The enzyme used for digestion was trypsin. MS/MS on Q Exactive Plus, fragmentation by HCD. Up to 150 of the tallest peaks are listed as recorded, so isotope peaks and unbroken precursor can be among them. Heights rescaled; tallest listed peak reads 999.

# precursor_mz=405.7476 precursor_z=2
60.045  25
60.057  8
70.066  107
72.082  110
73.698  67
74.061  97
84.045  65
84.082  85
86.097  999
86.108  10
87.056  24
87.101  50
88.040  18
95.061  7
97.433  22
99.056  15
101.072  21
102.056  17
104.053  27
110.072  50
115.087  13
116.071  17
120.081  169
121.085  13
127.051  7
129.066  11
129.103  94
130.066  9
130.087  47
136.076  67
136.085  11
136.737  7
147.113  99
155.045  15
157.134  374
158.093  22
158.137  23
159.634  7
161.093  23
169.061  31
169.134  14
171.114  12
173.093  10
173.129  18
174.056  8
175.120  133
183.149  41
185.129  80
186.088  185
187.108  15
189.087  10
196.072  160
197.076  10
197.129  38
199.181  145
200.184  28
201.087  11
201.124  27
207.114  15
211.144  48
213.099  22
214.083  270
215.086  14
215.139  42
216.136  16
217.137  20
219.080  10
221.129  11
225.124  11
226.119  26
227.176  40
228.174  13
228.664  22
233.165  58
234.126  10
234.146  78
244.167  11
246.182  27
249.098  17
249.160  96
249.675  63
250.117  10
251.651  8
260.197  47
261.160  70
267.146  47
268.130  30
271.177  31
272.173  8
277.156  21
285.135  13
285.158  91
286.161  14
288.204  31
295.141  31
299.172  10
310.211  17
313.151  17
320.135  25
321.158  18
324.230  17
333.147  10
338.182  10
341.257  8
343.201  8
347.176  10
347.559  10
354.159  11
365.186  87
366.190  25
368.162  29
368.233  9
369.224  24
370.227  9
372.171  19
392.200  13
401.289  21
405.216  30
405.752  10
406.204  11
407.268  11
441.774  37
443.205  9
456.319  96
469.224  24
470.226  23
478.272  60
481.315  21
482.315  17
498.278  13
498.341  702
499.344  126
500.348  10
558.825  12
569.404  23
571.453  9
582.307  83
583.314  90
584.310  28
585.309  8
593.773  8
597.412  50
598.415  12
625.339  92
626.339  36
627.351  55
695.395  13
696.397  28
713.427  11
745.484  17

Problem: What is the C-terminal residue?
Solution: R (arginine).

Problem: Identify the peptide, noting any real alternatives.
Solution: (ac)-GNVPLLR
Reliability: secure

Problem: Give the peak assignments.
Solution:
70.066: P immonium
72.082: V immonium
86.097: L/I immonium
87.056: N immonium
87.101: L/I immonium M+1
158.093: y1-NH3
169.134: int VP-CO
175.120: y1
183.149: int PL-CO
186.088: a2
196.072: b2-H2O
197.076: b2-H2O M+1
197.129: int VP
199.181: int LL-CO
200.184: int LL-CO M+1
211.144: int PL
214.083: b2
215.086: b2 M+1
227.176: int LL
249.675: y4++
271.177: y2-NH3
285.158: a3
286.161: a3 M+1
288.204: y2
295.141: b3-H2O
310.211: int VPL
313.151: b3
324.230: int PLL
401.289: y3
481.315: y4-NH3
498.341: y4
499.344: y4 M+1
500.348: y4 M+2
597.412: y5
598.415: y5 M+1